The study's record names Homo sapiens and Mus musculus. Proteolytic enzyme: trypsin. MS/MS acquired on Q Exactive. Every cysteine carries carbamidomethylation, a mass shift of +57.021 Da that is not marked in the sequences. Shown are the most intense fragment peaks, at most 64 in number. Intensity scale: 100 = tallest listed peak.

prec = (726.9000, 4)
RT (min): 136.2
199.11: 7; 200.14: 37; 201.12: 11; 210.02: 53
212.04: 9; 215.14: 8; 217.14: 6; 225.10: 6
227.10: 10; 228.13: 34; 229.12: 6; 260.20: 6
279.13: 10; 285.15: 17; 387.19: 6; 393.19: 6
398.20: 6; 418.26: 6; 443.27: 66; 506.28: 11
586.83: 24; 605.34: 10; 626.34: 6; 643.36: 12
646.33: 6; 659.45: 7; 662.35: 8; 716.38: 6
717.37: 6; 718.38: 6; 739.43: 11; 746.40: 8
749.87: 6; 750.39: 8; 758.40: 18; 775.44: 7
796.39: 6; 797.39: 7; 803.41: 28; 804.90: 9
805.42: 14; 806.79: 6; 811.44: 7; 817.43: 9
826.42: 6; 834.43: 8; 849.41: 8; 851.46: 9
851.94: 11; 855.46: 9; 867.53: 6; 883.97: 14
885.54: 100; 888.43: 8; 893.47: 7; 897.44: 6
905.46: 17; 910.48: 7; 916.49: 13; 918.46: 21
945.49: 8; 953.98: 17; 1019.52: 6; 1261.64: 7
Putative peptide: NLGIGKVSSFEEKMISDAIPELKASIK
Confidence in the match: 90%
Other candidates: nothing close
Formula: C129H218N32O41S
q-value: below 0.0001
Protein match: Malate dehydrogenase, mitochondrial (MDH2, P40926)
Order taken from the database: N1-L2, I4-E12, K13-I15, S16-D17, P20-E21, L22-K23, A24-S25, I26-K27
Marked peaks: int PE-CO 199.11 | a(2) 200.14 | y(4)-NH3^2 201.12 | int PE 227.10 | b(2) 228.13 | y(2) 260.20 | b(3) 285.15 | int EEK 387.19 | y(4) 418.26 | y(8)^2 443.27 | y(6) 659.45 | b(15)^2 817.43 | b(16)-H2O^2 851.94 | y(8)-H2O 867.53 | y(8) 885.54 | b(17)^2 918.46 | b(18)^2 953.98 | b(12) 1261.64